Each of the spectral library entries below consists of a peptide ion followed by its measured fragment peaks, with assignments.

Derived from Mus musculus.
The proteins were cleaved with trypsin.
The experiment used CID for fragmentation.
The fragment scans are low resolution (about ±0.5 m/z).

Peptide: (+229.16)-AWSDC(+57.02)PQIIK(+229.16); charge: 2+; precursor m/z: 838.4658
#1 273.3 20
#2 301.3 56 <b1>
#3 376.3 214 <y1>
#4 455.9 31
#5 459.4 23 <a2>
#6 487.3 112 <b2>
#7 488.4 18 <b2 13C>
#8 489.4 174 <y2>
#9 574.3 57 <b3>
#10 592.4 32
#11 602.4 82 <y3>
#12 672.4 18
#13 688.2 33
#14 689.3 1000 <b4>
#15 690.2 111 <b4 13C>
#16 737.6 21
#17 758.3 31
#18 759.6 21
#19 761.2 34
#20 776.2 26
#21 787.4 28
#22 790.6 21
#23 794.3 33
#24 798.9 19
#25 803.4 154
#26 804.3 27
#27 806.5 25
#28 807.4 57
#29 808.1 27
#30 810.3 22
#31 812.0 206
#32 814.7 20
#33 817.1 100
#34 820.0 20
#35 821.2 100
#36 823.3 67
#37 826.4 48
#38 827.5 305 <y5>
#39 829.5 280 <precursor-H2O++>
#40 830.5 55
#41 849.3 196 <b5>
#42 850.3 21 <b5 13C>
#43 969.4 20
#44 970.4 43
#45 986.5 19
#46 987.6 845 <y6>
#47 1074.4 111 <b7>
#48 1102.5 68 <y7>
#49 1103.7 21 <y7 13C>
#50 1171.3 22
#51 1187.4 158 <b8>
#52 1188.2 37 <b8 13C>
#53 1189.6 146 <y8>
#54 1190.7 28 <y8 13C>
#55 1300.7 302 <b9>
#56 1375.7 127 <y9>
#57 1376.5 41 <y9 13C>
#58 1446.7 92
#59 1517.9 60
#60 1518.8 112
#61 1519.8 56
#62 1520.8 90
#63 1521.7 68
#64 1522.8 29
Certainty: almost certain, 99%

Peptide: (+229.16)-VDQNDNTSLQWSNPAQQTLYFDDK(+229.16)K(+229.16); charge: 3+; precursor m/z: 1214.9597
#1 367.4 360 <y2++>
#2 425.1 282
#3 444.3 151 <b2>
#4 694.2 125 <y7++>
#5 733.3 284 <y2>
#6 801.4 605 <b5>
#7 802.2 177 <b5 13C>
#8 808.3 151 <y9++>
#9 848.5 250 <y3>
#10 864.0 121
#11 915.4 211 <b6>
#12 956.9 1000 <y12++>
#13 963.6 339 <y4>
#14 967.6 119
#15 1005.6 125 <b16-H2O++>
#16 1013.9 249 <y13++>
#17 1016.2 173 <b7>
#18 1017.2 171
#19 1037.3 175
#20 1057.3 265 <y14++>
#21 1057.9 128
#22 1085.4 119 <b8-H2O>
#23 1110.5 230 <y5>
#24 1150.3 440 <y15++>
#25 1162.7 159
#26 1194.9 117
#27 1197.2 135
#28 1198.6 131 <b9-H2O>
#29 1203.7 158
#30 1205.3 126
#31 1270.8 146 <y17++>
#32 1273.6 300 <y6>
#33 1274.6 217 <y6 13C>
#34 1344.5 414 <b10>
#35 1345.5 275 <b10 13C>
#36 1387.8 140
#37 1413.3 145
#38 1421.6 121 <y20++>
#39 1422.3 668
#40 1449.3 179
#41 1481.3 130
#42 1487.8 289 <y8>
#43 1488.8 125 <y8 13C>
#44 1503.3 151
#45 1530.6 224 <b11>
#46 1531.5 124 <b11 13C>
#47 1586.4 245
#48 1592.0 472
#49 1598.7 125 <y9-NH3>
#50 1600.5 411 <y23++>
#51 1617.7 220 <b12>
#52 1634.5 210 <b24++>
#53 1707.9 163
#54 1726.7 135
#55 1731.6 422 <b13>
#56 1732.7 438 <b13 13C>
#57 1733.7 154
#58 1734.9 179
#59 1743.2 163
#60 1743.9 193 <y10>
#61 1744.8 410
#62 1745.8 124
#63 1815.8 127
#64 1912.9 139
Certainty: almost certain, 99%

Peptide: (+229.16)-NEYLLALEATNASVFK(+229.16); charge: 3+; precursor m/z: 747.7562
#1 248.3 30
#2 376.2 158 <y1>
#3 377.2 17 <y1 13C>
#4 505.1 22
#5 522.3 42
#6 523.2 607 <y2>
#7 524.2 133 <y2 13C>
#8 582.0 31
#9 586.2 93
#10 587.2 50
#11 588.3 41
#12 622.3 63 <y3>
#13 623.6 53
#14 638.9 17
#15 665.1 24
#16 665.7 21
#17 674.2 61
#18 688.2 18
#19 691.2 25
#20 699.3 19
#21 700.5 16
#22 708.3 16
#23 709.4 151 <y4>
#24 720.1 23
#25 721.0 26
#26 722.3 49
#27 727.1 26
#28 729.9 22
#29 731.2 18
#30 732.5 20
#31 735.8 111
#32 738.4 28
#33 741.5 87
#34 766.8 611 <b12++>
#35 768.1 27
#36 770.6 17
#37 771.5 72
#38 776.9 33
#39 780.3 33
#40 801.5 153 <b13-H2O++>
#41 810.4 92 <b13++>
#42 813.7 27
#43 814.5 20
#44 827.8 118
#45 841.4 38
#46 842.2 16
#47 842.8 19
#48 851.0 1000 <b14-H2O++>
#49 853.0 15
#50 859.7 71
#51 860.5 33
#52 871.6 17
#53 894.3 17
#54 906.3 26
#55 933.5 346 <b6 or b15++>
#56 965.0 23
#57 996.7 48
#58 997.4 91
#59 1006.2 77
#60 1016.3 15
#61 1042.2 185
#62 1043.6 104
#63 1046.4 15
#64 1078.4 15
Certainty: almost certain, 99%

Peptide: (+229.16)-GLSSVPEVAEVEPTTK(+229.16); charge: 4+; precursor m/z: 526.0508
#1 227.0 60
#2 300.1 39
#3 326.1 117
#4 328.1 84
#5 328.9 44
#6 337.1 92
#7 338.2 382 <y4++>
#8 376.2 73 <y1>
#9 393.6 23
#10 395.5 26
#11 397.1 49
#12 402.8 50
#13 409.1 39
#14 427.2 20
#15 433.2 91
#16 437.1 37
#17 443.2 60
#18 455.6 57
#19 465.0 116
#20 470.5 44
#21 471.1 1000
#22 472.3 21
#23 476.0 18
#24 476.9 336 <y2>
#25 478.1 20 <y2 13C>
#26 480.9 19
#27 482.4 33
#28 490.3 27
#29 498.2 45
#30 499.8 253 <b8++>
#31 501.9 28
#32 504.2 30
#33 507.7 115
#34 508.3 109
#35 513.2 25
#36 517.1 369 <y7++>
#37 520.2 138
#38 535.3 136 <b9++>
#39 537.2 28
#40 542.3 30
#41 543.4 137 <y8-H2O++>
#42 552.2 44
#43 556.4 42
#44 563.8 154
#45 570.0 29
#46 572.6 20
#47 574.2 40 <b4>
#48 576.0 19
#49 580.2 25
#50 599.5 33
#51 600.1 50
#52 601.1 61
#53 602.1 19
#54 649.4 115 <b11++>
#55 657.0 18
#56 658.9 24
#57 667.1 22
#58 673.2 448 <b5>
#59 674.2 116 <b5 13C>
#60 675.2 41
#61 705.9 111
#62 713.8 99 <b12++>
#63 714.9 255 <y11++>
#64 754.1 34
Certainty: almost certain, 99%

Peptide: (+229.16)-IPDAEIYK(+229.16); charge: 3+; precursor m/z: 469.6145
#1 230.3 47
#2 247.2 30
#3 248.2 80
#4 270.2 35
#5 326.9 70
#6 331.3 21
#7 356.4 23
#8 359.2 37
#9 364.5 177
#10 376.3 278 <y1>
#11 377.3 34 <y1 13C>
#12 378.3 404 <b5++>
#13 379.0 87
#14 380.6 80
#15 387.8 93
#16 401.3 68
#17 416.8 23
#18 420.9 39
#19 427.2 50
#20 429.2 59
#21 433.7 21
#22 434.9 416 <b6++>
#23 437.3 21
#24 443.3 92
#25 446.7 44
#26 447.7 46
#27 448.5 66
#28 452.1 71
#29 454.7 19
#30 455.8 30
#31 458.2 101
#32 460.8 232
#33 464.1 1000
#34 464.9 43
#35 466.0 21
#36 475.4 26
#37 502.6 61
#38 516.5 126 <b7++>
#39 523.4 73
#40 539.3 279 <y2>
#41 540.3 31 <y2 13C>
#42 545.1 29
#43 560.5 48
#44 572.1 20
#45 580.7 252
#46 603.2 20
#47 625.2 21
#48 625.9 53
#49 627.1 42
#50 634.3 80
#51 652.3 160 <y3>
#52 653.3 36 <y3 13C>
#53 674.1 67
#54 691.2 34
#55 692.3 22
#56 709.2 21
#57 755.2 78 <b5>
#58 756.3 20 <b5 13C>
#59 780.3 39
#60 781.3 62 <y4>
#61 782.3 34 <y4 13C>
#62 783.3 39
#63 784.4 33
#64 868.3 31 <b6>
Certainty: highly likely, 95%

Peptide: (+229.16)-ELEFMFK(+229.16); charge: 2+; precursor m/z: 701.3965
#1 230.2 249
#2 331.2 171 <a1>
#3 359.1 533 <b1>
#4 359.9 52 <b1 13C>
#5 376.2 526 <y1>
#6 444.2 112 <a2>
#7 472.2 333 <b2>
#8 473.2 55 <b2 13C>
#9 505.2 65 <y2-H2O>
#10 523.2 562 <y2>
#11 537.8 62
#12 573.2 87 <a3>
#13 584.2 55
#14 592.2 48
#15 601.2 1000 <b3>
#16 602.2 91 <b3 13C>
#17 622.4 134
#18 624.0 102
#19 627.6 185
#20 634.5 45
#21 654.2 490 <y3>
#22 655.3 73 <y3 13C>
#23 675.2 92
#24 680.2 378
#25 681.7 41
#26 683.9 389
#27 686.0 430
#28 687.1 137
#29 688.2 45
#30 688.9 64
#31 690.2 68
#32 692.2 519 <precursor-H2O++>
#33 695.0 73
#34 704.8 67
#35 720.3 69 <a4>
#36 723.4 60
#37 724.3 60
#38 748.2 583 <b4>
#39 749.9 41
#40 768.9 46
#41 771.8 45
#42 797.1 41
#43 801.1 983 <y4>
#44 802.2 135 <y4 13C>
#45 809.1 49
#46 815.1 57
#47 851.0 49
#48 879.3 488 <b5>
#49 910.5 84
#50 912.2 103
#51 928.0 41
#52 930.2 577 <y5>
#53 931.3 56 <y5 13C>
#54 945.4 53
#55 998.4 97 <a6>
#56 1026.3 295 <b6>
#57 1027.3 48 <b6 13C>
#58 1043.5 939 <y6>
#59 1172.6 291
#60 1229.2 43
#61 1243.3 346
#62 1244.6 799
#63 1246.3 501
#64 1247.5 438
Certainty: almost certain, 99%